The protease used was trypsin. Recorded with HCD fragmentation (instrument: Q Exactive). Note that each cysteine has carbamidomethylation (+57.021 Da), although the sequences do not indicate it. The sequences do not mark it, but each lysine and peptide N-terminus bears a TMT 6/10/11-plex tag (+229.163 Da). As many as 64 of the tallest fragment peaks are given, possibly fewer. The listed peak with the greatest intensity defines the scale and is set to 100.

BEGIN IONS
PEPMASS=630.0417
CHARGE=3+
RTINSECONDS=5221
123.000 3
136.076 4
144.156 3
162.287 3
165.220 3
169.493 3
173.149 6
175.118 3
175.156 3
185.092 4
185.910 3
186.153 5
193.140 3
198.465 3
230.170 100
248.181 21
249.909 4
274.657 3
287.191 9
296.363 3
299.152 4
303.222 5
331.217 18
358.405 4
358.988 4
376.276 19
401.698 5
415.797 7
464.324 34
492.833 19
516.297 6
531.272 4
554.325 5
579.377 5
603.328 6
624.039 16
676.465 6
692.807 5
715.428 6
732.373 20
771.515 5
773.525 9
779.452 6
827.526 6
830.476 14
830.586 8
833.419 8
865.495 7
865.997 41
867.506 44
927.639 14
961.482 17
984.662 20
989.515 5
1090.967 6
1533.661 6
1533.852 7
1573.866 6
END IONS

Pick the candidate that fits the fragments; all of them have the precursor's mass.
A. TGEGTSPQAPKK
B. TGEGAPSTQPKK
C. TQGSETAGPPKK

TQGSETAGPPKK, choice C. b and y ions matched in the spectrum: 5 for A, 5 for B and 15 for C.

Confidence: firm
Peaks accounted for: intact tag (230.170) | a(1)+ (303.222) | b(1)+ (331.217) | y(1)+ (376.276) | y(3)++ (415.797) | y(4)++ (464.324) | y(5)++ (492.833) | b(3)+ (516.297) | b(4)+ (603.328) | precursor-H2O+++ (624.039) | y(10)++ (715.428) | b(5)+ (732.373) | y(11)++ (779.452) | y(3)+ (830.586) | b(6)+ (833.419) | y(4)+ (927.639) | b(8)+ (961.482) | y(5)+ (984.662)